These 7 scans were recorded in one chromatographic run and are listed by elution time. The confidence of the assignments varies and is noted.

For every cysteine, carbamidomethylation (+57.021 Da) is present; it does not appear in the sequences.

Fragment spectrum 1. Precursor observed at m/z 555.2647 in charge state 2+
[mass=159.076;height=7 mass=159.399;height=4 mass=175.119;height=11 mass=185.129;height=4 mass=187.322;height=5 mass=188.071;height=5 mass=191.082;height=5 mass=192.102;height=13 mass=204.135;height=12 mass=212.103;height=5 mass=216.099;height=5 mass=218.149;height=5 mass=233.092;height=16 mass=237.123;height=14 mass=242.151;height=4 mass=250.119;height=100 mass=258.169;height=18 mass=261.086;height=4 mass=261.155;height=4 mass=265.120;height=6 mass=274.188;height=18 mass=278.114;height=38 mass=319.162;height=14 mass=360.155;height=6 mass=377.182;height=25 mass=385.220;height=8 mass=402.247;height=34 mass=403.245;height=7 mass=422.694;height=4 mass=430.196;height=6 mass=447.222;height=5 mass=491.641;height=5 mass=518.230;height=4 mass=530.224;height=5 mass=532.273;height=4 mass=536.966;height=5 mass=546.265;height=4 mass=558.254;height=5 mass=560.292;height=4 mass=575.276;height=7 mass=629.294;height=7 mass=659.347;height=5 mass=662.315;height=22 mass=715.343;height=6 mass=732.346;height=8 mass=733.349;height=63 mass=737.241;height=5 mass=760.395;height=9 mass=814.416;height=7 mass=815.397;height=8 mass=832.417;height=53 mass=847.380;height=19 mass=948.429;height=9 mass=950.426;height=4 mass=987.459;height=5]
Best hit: NYVASQQN(+0.98)GK
Probability correct: 0.99
Close rivals: n/a
Theoretical neutral mass: 1108.5149 Da; Share of listed intensity explained: 58%; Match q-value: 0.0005; Stretches of unproven order: N1-Y2, G9-K10
Assigned peaks:
[mass=159.076;height=7[internal AS] mass=159.399;height=4[unassigned] mass=175.119;height=11[unassigned] mass=185.129;height=4[unassigned] mass=187.322;height=5[unassigned] mass=188.071;height=5[unassigned] mass=191.082;height=5[unassigned] mass=192.102;height=13[unassigned] mass=204.135;height=12[y2] mass=212.103;height=5[unassigned] mass=216.099;height=5[internal SQ] mass=218.149;height=5[unassigned] mass=233.092;height=16[unassigned] mass=237.123;height=14[unassigned] mass=242.151;height=4[unassigned] mass=250.119;height=100[a2] mass=258.169;height=18[unassigned] mass=261.086;height=4[b2-NH3] mass=261.155;height=4[unassigned] mass=265.120;height=6[unassigned] mass=274.188;height=18[unassigned] mass=278.114;height=38[b2] mass=319.162;height=14[y3] mass=360.155;height=6[b3-NH3] mass=377.182;height=25[b3] mass=385.220;height=8[unassigned] mass=402.247;height=34[unassigned] mass=403.245;height=7[unassigned] mass=422.694;height=4[unassigned] mass=430.196;height=6[y4-NH3] mass=447.222;height=5[y4] mass=491.641;height=5[unassigned] mass=518.230;height=4[b5-NH3] mass=530.224;height=5[unassigned] mass=532.273;height=4[unassigned] mass=536.966;height=5[unassigned] mass=546.265;height=4[precursor-H2O++] mass=558.254;height=5[y5-NH3] mass=560.292;height=4[unassigned] mass=575.276;height=7[y5] mass=629.294;height=7[unassigned] mass=659.347;height=5[unassigned] mass=662.315;height=22[y6] mass=715.343;height=6[y7-H2O] mass=732.346;height=8[unassigned] mass=733.349;height=63[y7] mass=737.241;height=5[unassigned] mass=760.395;height=9[unassigned] mass=814.416;height=7[unassigned] mass=815.397;height=8[y8-NH3] mass=832.417;height=53[y8] mass=847.380;height=19[unassigned] mass=948.429;height=9[unassigned] mass=950.426;height=4[unassigned] mass=987.459;height=5[unassigned]]

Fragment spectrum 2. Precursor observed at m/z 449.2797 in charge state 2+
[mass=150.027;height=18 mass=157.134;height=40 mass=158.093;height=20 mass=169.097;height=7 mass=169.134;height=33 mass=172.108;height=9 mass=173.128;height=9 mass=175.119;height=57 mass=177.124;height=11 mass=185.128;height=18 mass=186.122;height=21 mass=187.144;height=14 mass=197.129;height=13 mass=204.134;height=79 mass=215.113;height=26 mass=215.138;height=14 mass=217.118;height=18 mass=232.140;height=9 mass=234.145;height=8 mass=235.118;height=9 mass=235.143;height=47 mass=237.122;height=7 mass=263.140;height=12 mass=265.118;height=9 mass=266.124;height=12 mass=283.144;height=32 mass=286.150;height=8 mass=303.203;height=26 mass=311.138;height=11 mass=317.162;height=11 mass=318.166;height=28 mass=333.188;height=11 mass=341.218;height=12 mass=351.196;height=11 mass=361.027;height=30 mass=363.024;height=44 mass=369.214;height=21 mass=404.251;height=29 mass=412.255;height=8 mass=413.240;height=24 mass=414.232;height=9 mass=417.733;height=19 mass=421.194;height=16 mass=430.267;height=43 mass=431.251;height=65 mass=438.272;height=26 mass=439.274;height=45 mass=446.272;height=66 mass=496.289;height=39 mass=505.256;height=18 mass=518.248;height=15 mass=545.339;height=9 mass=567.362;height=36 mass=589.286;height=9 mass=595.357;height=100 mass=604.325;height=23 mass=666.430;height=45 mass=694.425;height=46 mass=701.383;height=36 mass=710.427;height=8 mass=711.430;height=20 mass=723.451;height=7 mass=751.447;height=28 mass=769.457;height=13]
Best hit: REPLVVGK
Probability correct: 0.95
Close rivals: n/a
Theoretical neutral mass: 896.5444 Da; Share of listed intensity explained: 28%; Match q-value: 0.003; Stretches of unproven order: R1-E2, P3-L4
Assigned peaks:
[mass=150.027;height=18[unassigned] mass=157.134;height=40[unassigned] mass=158.093;height=20[unassigned] mass=169.097;height=7[unassigned] mass=169.134;height=33[unassigned] mass=172.108;height=9[unassigned] mass=173.128;height=9[unassigned] mass=175.119;height=57[unassigned] mass=177.124;height=11[unassigned] mass=185.128;height=18[unassigned] mass=186.122;height=21[y2-H2O] mass=187.144;height=14[unassigned] mass=197.129;height=13[unassigned] mass=204.134;height=79[y2] mass=215.113;height=26[unassigned] mass=215.138;height=14[unassigned] mass=217.118;height=18[unassigned] mass=232.140;height=9[unassigned] mass=234.145;height=8[unassigned] mass=235.118;height=9[unassigned] mass=235.143;height=47[unassigned] mass=237.122;height=7[unassigned] mass=263.140;height=12[unassigned] mass=265.118;height=9[unassigned] mass=266.124;height=12[unassigned] mass=283.144;height=32[unassigned] mass=286.150;height=8[b2] mass=303.203;height=26[y3] mass=311.138;height=11[unassigned] mass=317.162;height=11[unassigned] mass=318.166;height=28[unassigned] mass=333.188;height=11[unassigned] mass=341.218;height=12[unassigned] mass=351.196;height=11[unassigned] mass=361.027;height=30[unassigned] mass=363.024;height=44[unassigned] mass=369.214;height=21[unassigned] mass=404.251;height=29[unassigned] mass=412.255;height=8[unassigned] mass=413.240;height=24[unassigned] mass=414.232;height=9[unassigned] mass=417.733;height=19[unassigned] mass=421.194;height=16[unassigned] mass=430.267;height=43[unassigned] mass=431.251;height=65[unassigned] mass=438.272;height=26[unassigned] mass=439.274;height=45[unassigned] mass=446.272;height=66[unassigned] mass=496.289;height=39[b4] mass=505.256;height=18[unassigned] mass=518.248;height=15[unassigned] mass=545.339;height=9[unassigned] mass=567.362;height=36[a5] mass=589.286;height=9[unassigned] mass=595.357;height=100[b5] mass=604.325;height=23[unassigned] mass=666.430;height=45[a6] mass=694.425;height=46[b6] mass=701.383;height=36[unassigned] mass=710.427;height=8[unassigned] mass=711.430;height=20[unassigned] mass=723.451;height=7[a7] mass=751.447;height=28[b7] mass=769.457;height=13[unassigned]]

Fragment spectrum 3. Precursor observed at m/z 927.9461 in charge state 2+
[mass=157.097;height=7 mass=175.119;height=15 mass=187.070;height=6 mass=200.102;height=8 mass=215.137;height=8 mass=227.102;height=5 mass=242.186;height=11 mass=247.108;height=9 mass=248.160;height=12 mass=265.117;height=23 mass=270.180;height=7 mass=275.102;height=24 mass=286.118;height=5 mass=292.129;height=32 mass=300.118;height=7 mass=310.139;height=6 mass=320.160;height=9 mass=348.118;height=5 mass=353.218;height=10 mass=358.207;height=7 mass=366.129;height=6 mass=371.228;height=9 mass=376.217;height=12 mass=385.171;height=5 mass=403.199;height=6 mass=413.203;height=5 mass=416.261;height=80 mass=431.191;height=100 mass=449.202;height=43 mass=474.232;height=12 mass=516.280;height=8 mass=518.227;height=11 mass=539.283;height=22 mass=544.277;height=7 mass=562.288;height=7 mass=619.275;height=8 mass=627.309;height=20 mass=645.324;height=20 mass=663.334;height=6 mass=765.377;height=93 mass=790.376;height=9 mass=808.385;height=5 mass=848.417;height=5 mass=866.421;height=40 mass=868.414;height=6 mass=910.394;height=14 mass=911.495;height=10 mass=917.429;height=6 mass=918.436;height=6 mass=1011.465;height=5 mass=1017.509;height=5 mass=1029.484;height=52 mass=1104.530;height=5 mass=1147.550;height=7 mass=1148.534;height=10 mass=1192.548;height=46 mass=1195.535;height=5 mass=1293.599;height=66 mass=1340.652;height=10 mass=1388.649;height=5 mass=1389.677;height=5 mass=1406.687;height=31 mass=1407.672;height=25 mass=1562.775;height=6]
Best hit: EYK(+27.99)LTYYTPEYQTK
Probability correct: 0.90
Close rivals: n/a
Theoretical neutral mass: 1853.8723 Da; Share of listed intensity explained: 69%; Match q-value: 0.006; Stretches of unproven order: E1-Y2, P9-E10, T13-K14
Assigned peaks:
[mass=157.097;height=7[unassigned] mass=175.119;height=15[unassigned] mass=187.070;height=6[unassigned] mass=200.102;height=8[unassigned] mass=215.137;height=8[internal LT] mass=227.102;height=5[internal PE] mass=242.186;height=11[internal K(+27.99)L-CO] mass=247.108;height=9[unassigned] mass=248.160;height=12[y2] mass=265.117;height=23[a2] mass=270.180;height=7[internal K(+27.99)L] mass=275.102;height=24[b2-H2O] mass=286.118;height=5[unassigned] mass=292.129;height=32[internal YQ] mass=300.118;height=7[unassigned] mass=310.139;height=6[unassigned] mass=320.160;height=9[internal YK(+27.99)] mass=348.118;height=5[unassigned] mass=353.218;height=10[internal K(+27.99)LT-H2O] mass=358.207;height=7[y3-H2O] mass=366.129;height=6[unassigned] mass=371.228;height=9[internal K(+27.99)LT] mass=376.217;height=12[y3] mass=385.171;height=5[unassigned] mass=403.199;height=6[unassigned] mass=413.203;height=5[unassigned] mass=416.261;height=80[unassigned] mass=431.191;height=100[b3-H2O] mass=449.202;height=43[b3] mass=474.232;height=12[unassigned] mass=516.280;height=8[unassigned] mass=518.227;height=11[internal PEYQ] mass=539.283;height=22[y4] mass=544.277;height=7[b4-H2O] mass=562.288;height=7[b4] mass=619.275;height=8[internal PEYQT] mass=627.309;height=20[unassigned] mass=645.324;height=20[b5-H2O] mass=663.334;height=6[b5] mass=765.377;height=93[y6] mass=790.376;height=9[unassigned] mass=808.385;height=5[b6-H2O] mass=848.417;height=5[y7-H2O] mass=866.421;height=40[y7] mass=868.414;height=6[unassigned] mass=910.394;height=14[unassigned] mass=911.495;height=10[unassigned] mass=917.429;height=6[unassigned] mass=918.436;height=6[unassigned] mass=1011.465;height=5[y8-H2O] mass=1017.509;height=5[unassigned] mass=1029.484;height=52[y8] mass=1104.530;height=5[unassigned] mass=1147.550;height=7[unassigned] mass=1148.534;height=10[unassigned] mass=1192.548;height=46[y9] mass=1195.535;height=5[unassigned] mass=1293.599;height=66[y10] mass=1340.652;height=10[unassigned] mass=1388.649;height=5[unassigned] mass=1389.677;height=5[unassigned] mass=1406.687;height=31[y11] mass=1407.672;height=25[unassigned] mass=1562.775;height=6[y12]]

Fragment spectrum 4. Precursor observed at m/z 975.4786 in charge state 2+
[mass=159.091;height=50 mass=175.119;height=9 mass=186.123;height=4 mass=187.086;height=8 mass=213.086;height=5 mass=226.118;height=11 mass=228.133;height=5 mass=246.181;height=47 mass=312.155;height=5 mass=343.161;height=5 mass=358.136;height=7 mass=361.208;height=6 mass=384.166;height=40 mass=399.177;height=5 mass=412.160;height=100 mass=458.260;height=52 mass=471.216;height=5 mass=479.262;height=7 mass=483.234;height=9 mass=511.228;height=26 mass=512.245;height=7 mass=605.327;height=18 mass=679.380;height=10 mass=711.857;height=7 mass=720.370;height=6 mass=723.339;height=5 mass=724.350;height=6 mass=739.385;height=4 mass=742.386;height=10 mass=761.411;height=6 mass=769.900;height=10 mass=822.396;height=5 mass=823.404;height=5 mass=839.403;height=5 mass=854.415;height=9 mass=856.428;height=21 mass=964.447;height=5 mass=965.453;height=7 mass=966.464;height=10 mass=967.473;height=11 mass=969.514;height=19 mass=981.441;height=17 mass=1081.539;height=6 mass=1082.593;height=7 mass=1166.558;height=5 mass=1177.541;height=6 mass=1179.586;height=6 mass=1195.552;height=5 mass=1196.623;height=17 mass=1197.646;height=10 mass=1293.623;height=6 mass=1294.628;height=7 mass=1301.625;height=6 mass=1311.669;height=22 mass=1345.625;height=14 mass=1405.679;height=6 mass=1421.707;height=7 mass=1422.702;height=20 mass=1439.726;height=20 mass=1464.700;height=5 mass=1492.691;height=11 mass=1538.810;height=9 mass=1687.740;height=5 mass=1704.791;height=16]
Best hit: AN(-17.03)GWVQDNIINHFPDVK
Probability correct: 0.70
Close rivals: another sequence or form (0.30)
Assigned peaks:
[mass=159.091;height=50[Imm-W] mass=175.119;height=9[unassigned] mass=186.123;height=4[unassigned] mass=187.086;height=8[unassigned] mass=213.086;height=5[internal PD] mass=226.118;height=11[unassigned] mass=228.133;height=5[internal VQ] mass=246.181;height=47[y2] mass=312.155;height=5[internal PDV] mass=343.161;height=5[internal VQD] mass=358.136;height=7[internal QDN] mass=361.208;height=6[y3] mass=384.166;height=40[a4] mass=399.177;height=5[internal NHF] mass=412.160;height=100[b4] mass=458.260;height=52[y4] mass=471.216;height=5[internal QDNI] mass=479.262;height=7[unassigned] mass=483.234;height=9[a5] mass=511.228;height=26[b5] mass=512.245;height=7[unassigned] mass=605.327;height=18[y5] mass=679.380;height=10[unassigned] mass=711.857;height=7[y12-NH3++] mass=720.370;height=6[y12++] mass=723.339;height=5[unassigned] mass=724.350;height=6[unassigned] mass=739.385;height=4[unassigned] mass=742.386;height=10[y6] mass=761.411;height=6[unassigned] mass=769.900;height=10[y13++] mass=822.396;height=5[unassigned] mass=823.404;height=5[unassigned] mass=839.403;height=5[y7-NH3] mass=854.415;height=9[unassigned] mass=856.428;height=21[y7] mass=964.447;height=5[unassigned] mass=965.453;height=7[unassigned] mass=966.464;height=10[precursor-H2O++] mass=967.473;height=11[unassigned] mass=969.514;height=19[y8] mass=981.441;height=17[b9] mass=1081.539;height=6[unassigned] mass=1082.593;height=7[y9] mass=1166.558;height=5[unassigned] mass=1177.541;height=6[unassigned] mass=1179.586;height=6[unassigned] mass=1195.552;height=5[unassigned] mass=1196.623;height=17[unassigned] mass=1197.646;height=10[unassigned] mass=1293.623;height=6[unassigned] mass=1294.628;height=7[y11-NH3] mass=1301.625;height=6[unassigned] mass=1311.669;height=22[y11] mass=1345.625;height=14[b12] mass=1405.679;height=6[unassigned] mass=1421.707;height=7[y12-H2O] mass=1422.702;height=20[y12-NH3] mass=1439.726;height=20[y12] mass=1464.700;height=5[a13] mass=1492.691;height=11[b13] mass=1538.810;height=9[unassigned] mass=1687.740;height=5[b15-NH3] mass=1704.791;height=16[unassigned]]

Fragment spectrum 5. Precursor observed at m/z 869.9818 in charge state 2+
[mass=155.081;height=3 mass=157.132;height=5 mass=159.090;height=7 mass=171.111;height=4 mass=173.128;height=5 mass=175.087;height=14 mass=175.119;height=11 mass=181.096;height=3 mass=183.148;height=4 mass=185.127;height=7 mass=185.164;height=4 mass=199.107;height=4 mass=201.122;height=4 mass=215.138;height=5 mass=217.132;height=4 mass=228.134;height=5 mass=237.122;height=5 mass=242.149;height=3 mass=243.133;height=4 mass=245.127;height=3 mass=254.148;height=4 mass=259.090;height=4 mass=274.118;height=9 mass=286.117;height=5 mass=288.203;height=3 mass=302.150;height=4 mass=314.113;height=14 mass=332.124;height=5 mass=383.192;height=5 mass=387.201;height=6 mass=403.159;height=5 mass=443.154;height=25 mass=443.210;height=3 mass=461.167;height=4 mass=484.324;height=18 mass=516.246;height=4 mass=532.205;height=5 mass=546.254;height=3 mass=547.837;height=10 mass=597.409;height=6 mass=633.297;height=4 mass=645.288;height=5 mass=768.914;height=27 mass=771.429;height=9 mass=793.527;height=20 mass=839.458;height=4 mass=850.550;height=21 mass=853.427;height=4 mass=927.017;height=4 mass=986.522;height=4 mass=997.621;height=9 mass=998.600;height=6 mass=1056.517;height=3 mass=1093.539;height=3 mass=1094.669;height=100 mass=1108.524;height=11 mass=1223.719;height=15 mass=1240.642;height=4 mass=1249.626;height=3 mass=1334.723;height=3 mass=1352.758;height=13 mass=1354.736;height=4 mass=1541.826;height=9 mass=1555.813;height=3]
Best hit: IAW(+15.99)EEPFGPVLPVIR
Probability correct: 0.70
Close rivals: another sequence or form (0.30)
Assigned peaks:
[mass=155.081;height=3[internal GP] mass=157.132;height=5[a2] mass=159.090;height=7[Imm-W] mass=171.111;height=4[unassigned] mass=173.128;height=5[unassigned] mass=175.087;height=14[unassigned] mass=175.119;height=11[y1] mass=181.096;height=3[unassigned] mass=183.148;height=4[unassigned] mass=185.127;height=7[b2] mass=185.164;height=4[unassigned] mass=199.107;height=4[unassigned] mass=201.122;height=4[unassigned] mass=215.138;height=5[unassigned] mass=217.132;height=4[internal PF-CO] mass=228.134;height=5[unassigned] mass=237.122;height=5[unassigned] mass=242.149;height=3[unassigned] mass=243.133;height=4[unassigned] mass=245.127;height=3[internal PF] mass=254.148;height=4[internal GPV] mass=259.090;height=4[internal EE] mass=274.118;height=9[internal AW(+15.99)] mass=286.117;height=5[unassigned] mass=288.203;height=3[y2] mass=302.150;height=4[internal PFG] mass=314.113;height=14[internal W(+15.99)E-H2O] mass=332.124;height=5[internal W(+15.99)E] mass=383.192;height=5[unassigned] mass=387.201;height=6[b3] mass=403.159;height=5[internal AW(+15.99)E] mass=443.154;height=25[internal W(+15.99)EE-H2O] mass=443.210;height=3[unassigned] mass=461.167;height=4[internal W(+15.99)EE] mass=484.324;height=18[y4] mass=516.246;height=4[b4] mass=532.205;height=5[internal AW(+15.99)EE] mass=546.254;height=3[unassigned] mass=547.837;height=10[y10++] mass=597.409;height=6[y5] mass=633.297;height=4[unassigned] mass=645.288;height=5[b5] mass=768.914;height=27[y13-H2O++] mass=771.429;height=9[unassigned] mass=793.527;height=20[y7] mass=839.458;height=4[unassigned] mass=850.550;height=21[y8] mass=853.427;height=4[unassigned] mass=927.017;height=4[unassigned] mass=986.522;height=4[unassigned] mass=997.621;height=9[y9] mass=998.600;height=6[unassigned] mass=1056.517;height=3[unassigned] mass=1093.539;height=3[unassigned] mass=1094.669;height=100[y10] mass=1108.524;height=11[unassigned] mass=1223.719;height=15[y11] mass=1240.642;height=4[unassigned] mass=1249.626;height=3[unassigned] mass=1334.723;height=3[unassigned] mass=1352.758;height=13[y12] mass=1354.736;height=4[unassigned] mass=1541.826;height=9[unassigned] mass=1555.813;height=3[unassigned]]

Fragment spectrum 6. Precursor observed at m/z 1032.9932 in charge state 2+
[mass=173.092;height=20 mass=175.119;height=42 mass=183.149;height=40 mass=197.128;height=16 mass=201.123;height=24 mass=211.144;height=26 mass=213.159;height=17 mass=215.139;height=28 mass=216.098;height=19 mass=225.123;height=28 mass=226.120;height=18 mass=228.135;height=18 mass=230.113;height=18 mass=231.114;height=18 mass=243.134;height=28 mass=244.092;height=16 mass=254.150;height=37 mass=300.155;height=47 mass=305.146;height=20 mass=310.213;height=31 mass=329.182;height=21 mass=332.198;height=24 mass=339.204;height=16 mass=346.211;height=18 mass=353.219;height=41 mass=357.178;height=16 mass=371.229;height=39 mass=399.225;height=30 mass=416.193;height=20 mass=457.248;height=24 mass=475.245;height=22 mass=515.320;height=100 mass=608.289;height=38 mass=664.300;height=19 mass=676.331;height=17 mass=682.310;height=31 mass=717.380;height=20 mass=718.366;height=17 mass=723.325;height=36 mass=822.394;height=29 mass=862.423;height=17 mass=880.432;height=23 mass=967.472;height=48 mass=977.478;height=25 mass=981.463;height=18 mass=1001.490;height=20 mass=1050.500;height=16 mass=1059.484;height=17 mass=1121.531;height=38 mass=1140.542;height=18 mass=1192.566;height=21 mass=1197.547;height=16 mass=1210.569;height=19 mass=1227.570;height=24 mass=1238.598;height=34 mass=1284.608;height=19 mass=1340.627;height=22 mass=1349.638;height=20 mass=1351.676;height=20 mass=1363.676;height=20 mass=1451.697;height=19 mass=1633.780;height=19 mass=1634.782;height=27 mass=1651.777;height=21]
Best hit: NAGGLSNSELADIFAEWNR isolated at M+1
Probability correct: 0.65
Close rivals: N(+0.98)AGGLSNSELADIFAEWNR (0.10); another sequence or form (0.25)
The 1 Da shift has two readings: isotope or deamidation.
Assigned peaks (top candidate):
[mass=173.092;height=20[unassigned] mass=175.119;height=42[y1] mass=183.149;height=40[unassigned] mass=197.128;height=16[unassigned] mass=201.123;height=24[unassigned] mass=211.144;height=26[unassigned] mass=213.159;height=17[unassigned] mass=215.139;height=28[unassigned] mass=216.098;height=19[unassigned] mass=225.123;height=28[unassigned] mass=226.120;height=18[unassigned] mass=228.135;height=18[unassigned] mass=230.113;height=18[unassigned] mass=231.114;height=18[unassigned] mass=243.134;height=28[unassigned] mass=244.092;height=16[unassigned] mass=254.150;height=37[unassigned] mass=300.155;height=47[unassigned] mass=305.146;height=20[unassigned] mass=310.213;height=31[unassigned] mass=329.182;height=21[unassigned] mass=332.198;height=24[unassigned] mass=339.204;height=16[unassigned] mass=346.211;height=18[unassigned] mass=353.219;height=41[unassigned] mass=357.178;height=16[unassigned] mass=371.229;height=39[unassigned] mass=399.225;height=30[unassigned] mass=416.193;height=20[unassigned] mass=457.248;height=24[unassigned] mass=475.245;height=22[y3] mass=515.320;height=100[unassigned] mass=608.289;height=38[unassigned] mass=664.300;height=19[unassigned] mass=676.331;height=17[unassigned] mass=682.310;height=31[unassigned] mass=717.380;height=20[unassigned] mass=718.366;height=17[unassigned] mass=723.325;height=36[unassigned] mass=822.394;height=29[y6] mass=862.423;height=17[unassigned] mass=880.432;height=23[unassigned] mass=967.472;height=48[unassigned] mass=977.478;height=25[unassigned] mass=981.463;height=18[unassigned] mass=1001.490;height=20[unassigned] mass=1050.500;height=16[y8] mass=1059.484;height=17[unassigned] mass=1121.531;height=38[y9] mass=1140.542;height=18[unassigned] mass=1192.566;height=21[unassigned] mass=1197.547;height=16[unassigned] mass=1210.569;height=19[unassigned] mass=1227.570;height=24[unassigned] mass=1238.598;height=34[unassigned] mass=1284.608;height=19[unassigned] mass=1340.627;height=22[unassigned] mass=1349.638;height=20[unassigned] mass=1351.676;height=20[unassigned] mass=1363.676;height=20[y11] mass=1451.697;height=19[unassigned] mass=1633.780;height=19[y14-H2O] mass=1634.782;height=27[y14-H2O iso1] mass=1651.777;height=21[y14]]

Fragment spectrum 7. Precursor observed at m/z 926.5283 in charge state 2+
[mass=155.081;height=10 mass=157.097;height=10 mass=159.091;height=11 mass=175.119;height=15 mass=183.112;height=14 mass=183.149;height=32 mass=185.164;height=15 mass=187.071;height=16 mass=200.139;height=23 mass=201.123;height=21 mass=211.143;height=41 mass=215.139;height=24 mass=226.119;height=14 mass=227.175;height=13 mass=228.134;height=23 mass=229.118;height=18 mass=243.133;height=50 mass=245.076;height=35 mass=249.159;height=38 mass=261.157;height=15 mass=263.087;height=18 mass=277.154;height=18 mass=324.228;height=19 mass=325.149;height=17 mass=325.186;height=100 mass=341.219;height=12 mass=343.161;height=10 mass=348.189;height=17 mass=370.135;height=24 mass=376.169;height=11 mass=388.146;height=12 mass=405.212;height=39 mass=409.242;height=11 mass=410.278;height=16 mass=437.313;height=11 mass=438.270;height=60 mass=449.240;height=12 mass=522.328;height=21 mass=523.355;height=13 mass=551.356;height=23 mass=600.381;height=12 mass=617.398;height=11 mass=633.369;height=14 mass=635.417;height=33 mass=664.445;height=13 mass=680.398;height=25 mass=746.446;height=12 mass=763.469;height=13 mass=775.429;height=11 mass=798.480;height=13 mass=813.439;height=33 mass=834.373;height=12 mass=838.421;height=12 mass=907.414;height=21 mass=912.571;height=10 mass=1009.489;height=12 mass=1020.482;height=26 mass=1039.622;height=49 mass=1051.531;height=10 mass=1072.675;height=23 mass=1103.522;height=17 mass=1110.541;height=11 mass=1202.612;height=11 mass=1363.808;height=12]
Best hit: YIQPTPILLPINILED
Probability correct: 0.80
Close rivals: another sequence or form (0.20)
Assigned peaks:
[mass=155.081;height=10[unassigned] mass=157.097;height=10[unassigned] mass=159.091;height=11[unassigned] mass=175.119;height=15[unassigned] mass=183.112;height=14[unassigned] mass=183.149;height=32[unassigned] mass=185.164;height=15[unassigned] mass=187.071;height=16[unassigned] mass=200.139;height=23[unassigned] mass=201.123;height=21[unassigned] mass=211.143;height=41[unassigned] mass=215.139;height=24[unassigned] mass=226.119;height=14[unassigned] mass=227.175;height=13[unassigned] mass=228.134;height=23[unassigned] mass=229.118;height=18[unassigned] mass=243.133;height=50[unassigned] mass=245.076;height=35[y2-H2O] mass=249.159;height=38[a2] mass=261.157;height=15[unassigned] mass=263.087;height=18[y2] mass=277.154;height=18[b2] mass=324.228;height=19[unassigned] mass=325.149;height=17[unassigned] mass=325.186;height=100[unassigned] mass=341.219;height=12[unassigned] mass=343.161;height=10[unassigned] mass=348.189;height=17[unassigned] mass=370.135;height=24[unassigned] mass=376.169;height=11[y3] mass=388.146;height=12[unassigned] mass=405.212;height=39[b3] mass=409.242;height=11[unassigned] mass=410.278;height=16[unassigned] mass=437.313;height=11[unassigned] mass=438.270;height=60[unassigned] mass=449.240;height=12[unassigned] mass=522.328;height=21[unassigned] mass=523.355;height=13[unassigned] mass=551.356;height=23[unassigned] mass=600.381;height=12[unassigned] mass=617.398;height=11[unassigned] mass=633.369;height=14[unassigned] mass=635.417;height=33[unassigned] mass=664.445;height=13[unassigned] mass=680.398;height=25[unassigned] mass=746.446;height=12[unassigned] mass=763.469;height=13[unassigned] mass=775.429;height=11[unassigned] mass=798.480;height=13[unassigned] mass=813.439;height=33[b7] mass=834.373;height=12[unassigned] mass=838.421;height=12[unassigned] mass=907.414;height=21[unassigned] mass=912.571;height=10[unassigned] mass=1009.489;height=12[unassigned] mass=1020.482;height=26[unassigned] mass=1039.622;height=49[b9] mass=1051.531;height=10[unassigned] mass=1072.675;height=23[unassigned] mass=1103.522;height=17[unassigned] mass=1110.541;height=11[unassigned] mass=1202.612;height=11[unassigned] mass=1363.808;height=12[b12]]

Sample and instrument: Taxon: Nicotiana benthamiana. The study asks how TOR kinase regulates the chloroplast ppGpp synthase RSH3. Proteomic runs in Nicotiana benthamiana leaves test proximity labelling of proteins by TurboID-LST8 against a TurboID-YFP control (with or without co-expressed RSH3-GFP, 30 min or 2 h biotin). They also map phosphosites on immunoprecipitated RSH3 N-terminal region-GFP after TOR inhibition with AZD-8055 or a mock control. Sample details: material: leaf; treatment: biotin labelling; time: 2 h; extract: streptavidin enrichment of biotinylated proteins. Proteins were digested with trypsin. Acquisition details: instrument Q Exactive, fragmentation HCD.